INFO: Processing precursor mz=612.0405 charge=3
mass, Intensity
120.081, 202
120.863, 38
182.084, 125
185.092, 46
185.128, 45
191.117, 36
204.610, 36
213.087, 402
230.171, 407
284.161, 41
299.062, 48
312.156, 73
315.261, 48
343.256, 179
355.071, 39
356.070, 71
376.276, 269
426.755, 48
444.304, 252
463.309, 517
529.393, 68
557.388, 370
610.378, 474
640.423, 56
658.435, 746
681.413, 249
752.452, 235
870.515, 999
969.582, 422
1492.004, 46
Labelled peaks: 376.276 (y1), 463.309 (y2), 610.378 (y3), 681.413 (y4), 752.452 (y5), 343.256 (b1), 444.304 (b2), 557.388 (b3), 658.435 (b4), 870.515 (b6), 969.582 (b7), 640.423 (b4-H2O), 315.261 (a1), 529.393 (a3), 185.092 (internal PD-CO), 185.128 (internal IA), 213.087 (internal PD), 312.156 (internal PDV), 120.081 (imm F), 230.171 (intact tag)
Top hit: [+229.1629]-LTLTPDVIAAFSK[+229.1629] 0.99
PTMs: a TMT 6/10/11-plex tag on the N-terminus and a TMT 6/10/11-plex tag on K13
Elemental formula: C80[13C]8H146N16[15N]2O23
Precursor error: -1.1 ppm
Intensity explained: 92%
Species: Danio rerio
Observed mass: 1833.100 Da

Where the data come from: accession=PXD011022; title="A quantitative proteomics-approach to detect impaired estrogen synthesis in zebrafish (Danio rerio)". The specimen is from Danio rerio. Experimental condition: material: testis; time: 21 days exposure. Digestion was done with trypsin. MS/MS acquired on Q Exactive.